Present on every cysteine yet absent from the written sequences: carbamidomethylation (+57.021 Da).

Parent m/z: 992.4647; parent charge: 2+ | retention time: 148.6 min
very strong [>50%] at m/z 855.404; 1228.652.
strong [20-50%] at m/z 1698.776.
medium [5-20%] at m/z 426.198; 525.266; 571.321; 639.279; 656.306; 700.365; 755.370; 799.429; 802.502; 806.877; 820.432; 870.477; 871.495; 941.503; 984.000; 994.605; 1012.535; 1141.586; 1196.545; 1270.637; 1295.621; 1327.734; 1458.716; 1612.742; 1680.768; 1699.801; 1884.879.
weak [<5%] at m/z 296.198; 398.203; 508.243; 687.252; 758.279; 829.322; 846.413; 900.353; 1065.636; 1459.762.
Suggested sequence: VWPSDEEEAAAVEPTPTR
Confidence: 99%
Lower-ranked matches: none
Modified residues: none
Molecular formula: C86H130N22O32
Calculated mass: 1982.9222 Da
Mass error: -3.7 ppm
Share of listed intensity explained: 26%
Residues the ladder does not order: P3-E6, P14-R18
What each peak is: 571.321 [y5], 687.252 [int(PSDEEE)], 700.365 [y6], 799.429 [y7], 870.477 [y8], 941.503 [y9], 1012.535 [y10], 1141.586 [y11], 1270.637 [y12], 1680.768 [y16-H2O], 1698.776 [y16], 1884.879 [y17]

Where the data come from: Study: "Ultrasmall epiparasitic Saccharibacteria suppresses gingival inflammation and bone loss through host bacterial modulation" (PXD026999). Organism: Schaalia odontolytica. The sample: material: cell wall; medium: brain heart infusion (BHI) broth; time: 24 h growth; extract: mutanolysin-released cell wall proteins. The sample was digested using trypsin. Source instrument: Orbitrap Fusion.